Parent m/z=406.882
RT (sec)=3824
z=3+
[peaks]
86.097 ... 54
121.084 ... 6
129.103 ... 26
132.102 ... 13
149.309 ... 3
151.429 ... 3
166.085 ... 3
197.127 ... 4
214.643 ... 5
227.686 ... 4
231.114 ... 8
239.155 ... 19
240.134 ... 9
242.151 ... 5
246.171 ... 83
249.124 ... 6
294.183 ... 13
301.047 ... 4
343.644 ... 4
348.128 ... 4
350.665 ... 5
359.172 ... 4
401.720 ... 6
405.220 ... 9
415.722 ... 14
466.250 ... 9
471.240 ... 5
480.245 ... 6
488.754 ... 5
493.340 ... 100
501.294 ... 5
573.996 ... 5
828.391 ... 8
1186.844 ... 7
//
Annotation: 132.102 -> y1 | 359.172 -> b5^2 | 415.722 -> b6^2 | 480.245 -> b7^2 | 242.151 -> y2-H2O | 350.665 -> b5-NH3^2 | 471.240 -> b7-H2O^2 | 86.097 -> imm(L/I)
Suggested sequence: KMWRDLEQL
Posterior probability: 98%
Other candidates: -
PTMs: none
Share of listed intensity explained: 23%
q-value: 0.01
From protein: Intraflagellar transport protein 81 homolog (IFT81, Q8WYA0)
Residues: 637-645
Organism: Homo sapiens
Neutral mass: 1217.624 Da
Order not shown by the fragments: K1-D5

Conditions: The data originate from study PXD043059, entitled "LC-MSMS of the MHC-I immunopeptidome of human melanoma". The material is from Homo sapiens. Was there a digestion step? No, the peptides were measured without protease treatment. What were the spectra measured on? orbitrap.